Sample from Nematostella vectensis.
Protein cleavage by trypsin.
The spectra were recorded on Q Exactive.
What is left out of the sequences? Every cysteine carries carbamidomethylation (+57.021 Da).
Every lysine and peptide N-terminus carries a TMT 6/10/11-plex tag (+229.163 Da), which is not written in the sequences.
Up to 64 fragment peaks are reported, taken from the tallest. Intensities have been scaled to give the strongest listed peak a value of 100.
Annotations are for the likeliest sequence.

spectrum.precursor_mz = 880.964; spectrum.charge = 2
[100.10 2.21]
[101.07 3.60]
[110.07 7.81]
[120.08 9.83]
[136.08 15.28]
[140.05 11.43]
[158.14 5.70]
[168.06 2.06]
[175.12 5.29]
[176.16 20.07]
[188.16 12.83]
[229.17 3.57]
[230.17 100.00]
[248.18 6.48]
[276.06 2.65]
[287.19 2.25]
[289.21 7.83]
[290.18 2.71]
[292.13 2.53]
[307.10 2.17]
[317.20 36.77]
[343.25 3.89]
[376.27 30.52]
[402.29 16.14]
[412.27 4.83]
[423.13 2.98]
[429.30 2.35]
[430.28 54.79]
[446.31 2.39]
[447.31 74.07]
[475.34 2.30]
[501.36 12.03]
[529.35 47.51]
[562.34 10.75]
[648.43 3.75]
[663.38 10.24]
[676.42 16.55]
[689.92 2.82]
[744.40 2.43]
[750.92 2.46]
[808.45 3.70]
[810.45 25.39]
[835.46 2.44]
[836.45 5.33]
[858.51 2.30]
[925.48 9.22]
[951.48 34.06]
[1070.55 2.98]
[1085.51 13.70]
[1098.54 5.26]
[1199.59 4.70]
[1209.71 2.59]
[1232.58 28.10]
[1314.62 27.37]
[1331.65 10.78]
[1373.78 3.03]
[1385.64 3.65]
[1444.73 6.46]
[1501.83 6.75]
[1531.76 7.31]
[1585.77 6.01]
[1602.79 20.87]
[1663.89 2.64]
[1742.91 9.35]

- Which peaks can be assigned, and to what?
  376.27 [y1] | 447.31 [y2] | 562.34 [y3] | 663.38 [y4] | 810.45 [y5] | 925.48 [y6] | 1085.51 [y7] | 1232.58 [y8] | 1331.65 [y9] | 1444.73 [y10] | 317.20 [b1] | 430.28 [b2] | 529.35 [b3] | 676.42 [b4] | 836.45 [b5] | 951.48 [b6] | 1098.54 [b7] | 1199.59 [b8] | 1314.62 [b9] | 1385.64 [b10] | 429.30 [y2-H2O] | 412.27 [b2-H2O] | 289.21 [a1] | 402.29 [a2] | 501.36 [a3] | 648.43 [a4] | 808.45 [a5] | 1070.55 [a7] | 276.06 [int. CD] | 423.13 [int. FCD] | 120.08 [immonium F] | 230.17 [cleaved tag]

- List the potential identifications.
  1. SLVFCDFTDAK (almost certain, 99%)

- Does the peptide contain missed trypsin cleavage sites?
  The peptide contains none.